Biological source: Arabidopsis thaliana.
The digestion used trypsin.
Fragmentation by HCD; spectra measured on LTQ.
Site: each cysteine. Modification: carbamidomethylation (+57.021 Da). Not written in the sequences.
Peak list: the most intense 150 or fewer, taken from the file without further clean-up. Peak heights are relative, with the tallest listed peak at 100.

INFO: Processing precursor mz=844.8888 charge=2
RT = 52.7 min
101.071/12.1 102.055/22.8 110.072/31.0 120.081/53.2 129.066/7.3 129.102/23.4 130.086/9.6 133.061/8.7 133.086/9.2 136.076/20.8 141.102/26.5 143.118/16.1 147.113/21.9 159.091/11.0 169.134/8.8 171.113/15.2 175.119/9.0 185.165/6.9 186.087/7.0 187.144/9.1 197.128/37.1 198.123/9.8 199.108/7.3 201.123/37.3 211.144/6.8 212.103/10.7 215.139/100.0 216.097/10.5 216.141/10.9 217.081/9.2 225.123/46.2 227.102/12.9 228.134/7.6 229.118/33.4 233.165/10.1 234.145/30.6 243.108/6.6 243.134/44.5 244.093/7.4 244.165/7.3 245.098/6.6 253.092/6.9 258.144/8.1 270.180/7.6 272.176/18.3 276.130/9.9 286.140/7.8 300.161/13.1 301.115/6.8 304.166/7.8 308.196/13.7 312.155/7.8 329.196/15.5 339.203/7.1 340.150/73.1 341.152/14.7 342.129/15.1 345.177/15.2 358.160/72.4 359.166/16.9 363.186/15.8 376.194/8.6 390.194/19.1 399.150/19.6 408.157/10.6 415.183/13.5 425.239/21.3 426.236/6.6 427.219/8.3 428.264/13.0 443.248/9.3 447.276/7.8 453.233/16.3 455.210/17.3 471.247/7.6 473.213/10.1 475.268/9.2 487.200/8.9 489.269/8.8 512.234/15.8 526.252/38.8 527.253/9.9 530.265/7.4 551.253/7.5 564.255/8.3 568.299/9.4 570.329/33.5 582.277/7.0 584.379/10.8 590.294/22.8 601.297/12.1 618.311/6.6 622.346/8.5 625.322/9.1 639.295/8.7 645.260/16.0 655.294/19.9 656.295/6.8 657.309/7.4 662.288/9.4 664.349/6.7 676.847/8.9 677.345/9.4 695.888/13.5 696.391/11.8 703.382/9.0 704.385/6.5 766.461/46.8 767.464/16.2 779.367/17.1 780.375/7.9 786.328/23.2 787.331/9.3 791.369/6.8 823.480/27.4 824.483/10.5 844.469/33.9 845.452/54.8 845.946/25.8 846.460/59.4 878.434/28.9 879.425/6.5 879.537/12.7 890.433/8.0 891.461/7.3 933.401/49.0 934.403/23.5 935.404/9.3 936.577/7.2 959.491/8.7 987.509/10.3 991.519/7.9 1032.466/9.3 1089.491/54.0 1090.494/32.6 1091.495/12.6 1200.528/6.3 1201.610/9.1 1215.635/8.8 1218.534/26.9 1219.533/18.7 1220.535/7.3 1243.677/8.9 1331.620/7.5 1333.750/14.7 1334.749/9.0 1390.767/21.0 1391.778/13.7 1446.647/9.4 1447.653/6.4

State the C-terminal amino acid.
K, lysine.

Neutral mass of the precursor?
By the relation M = (m/z − 1.00728) × 2, M is 1687.763 Da.

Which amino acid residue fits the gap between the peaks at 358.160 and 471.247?
Gap of 113.087 observed, consistent with residue mass 113.084 for leucine or isoleucine (L/I).

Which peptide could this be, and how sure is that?
ELDLEGVFMEYESK - 99%

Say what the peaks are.
102.055 → a1+
120.081 → imm(F)
129.102 → y1-H2O+
130.086 → y1-NH3+
136.076 → imm(Y)
147.113 → y1+
201.123 → int(LD-CO)
215.139 → a2+
216.141 → a2+ 13C
217.081 → int(ES)
225.123 → b2-H2O+
229.118 → int(LD)
234.145 → y2+
243.134 → b2+
286.140 → int(EGV)
304.166 → int(GVF)
340.150 → b3-H2O+
341.152 → b3-H2O+ 13C
345.177 → y3-H2O+
358.160 → b3+
359.166 → b3+ 13C
363.186 → y3+
408.157 → int(FME)
415.183 → int(DLEG)
443.248 → a4+
453.233 → b4-H2O+
471.247 → b4+
526.252 → y4+
527.253 → y4+ 13C
582.277 → b5-H2O+
639.295 → b6-H2O+
655.294 → y5+
656.295 → y5+ 13C
657.309 → b6+
786.328 → y6+
787.331 → y6+ 13C
933.401 → y7+
934.403 → y7+ 13C
935.404 → y7+ 13C2
1032.466 → y8+
1089.491 → y9+
1090.494 → y9+ 13C
1091.495 → y9+ 13C2
1200.528 → y10-H2O+
1218.534 → y10+
1219.533 → y10+ 13C
1220.535 → y10+ 13C2
1331.620 → y11+
1446.647 → y12+
1447.653 → y12+ 13C

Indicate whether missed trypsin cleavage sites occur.
Missed sites: 0.